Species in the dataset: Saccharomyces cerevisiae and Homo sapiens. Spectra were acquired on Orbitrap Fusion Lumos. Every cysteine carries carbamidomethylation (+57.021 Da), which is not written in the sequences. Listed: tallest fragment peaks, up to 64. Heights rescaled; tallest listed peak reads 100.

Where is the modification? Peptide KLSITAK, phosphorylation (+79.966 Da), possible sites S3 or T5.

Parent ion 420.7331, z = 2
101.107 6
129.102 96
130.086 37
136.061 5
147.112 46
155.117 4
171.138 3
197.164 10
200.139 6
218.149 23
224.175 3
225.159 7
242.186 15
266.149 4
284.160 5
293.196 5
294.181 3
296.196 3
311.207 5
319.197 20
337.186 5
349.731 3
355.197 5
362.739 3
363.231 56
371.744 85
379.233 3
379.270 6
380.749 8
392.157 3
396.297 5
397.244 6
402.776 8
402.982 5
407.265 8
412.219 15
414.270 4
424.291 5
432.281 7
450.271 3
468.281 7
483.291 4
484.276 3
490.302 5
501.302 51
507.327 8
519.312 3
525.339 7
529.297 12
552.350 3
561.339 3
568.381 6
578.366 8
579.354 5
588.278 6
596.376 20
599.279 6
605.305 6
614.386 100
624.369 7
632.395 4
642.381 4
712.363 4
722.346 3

The site of modification is S3; the peptide is KLS[Phospho]ITAK. Modification at S3 explains y3 at 319.197 and y4 at 432.281; modification at T5 does not.

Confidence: 0.99
Ion assignments: 101.107 (a1); 129.102 (y1-H2O); 130.086 (y1-NH3); 147.112 (y1); 200.139 (y2-H2O); 218.149 (y2); 224.175 (b2-H2O); 225.159 (b2-NH3); 242.186 (b2); 311.207 (b3-H3PO4); 319.197 (y3); 371.744 (precursor-H3PO4²⁺); 392.157 (b3-NH3); 412.219 (precursor-NH3²⁺); 414.270 (y4-H2O); 424.291 (b4-H3PO4); 432.281 (y4); 501.302 (y5-H3PO4); 525.339 (b5-H3PO4); 596.376 (b6-H3PO4); 599.279 (y5); 605.305 (b5-H2O); 614.386 (y6-H3PO4); 712.363 (y6)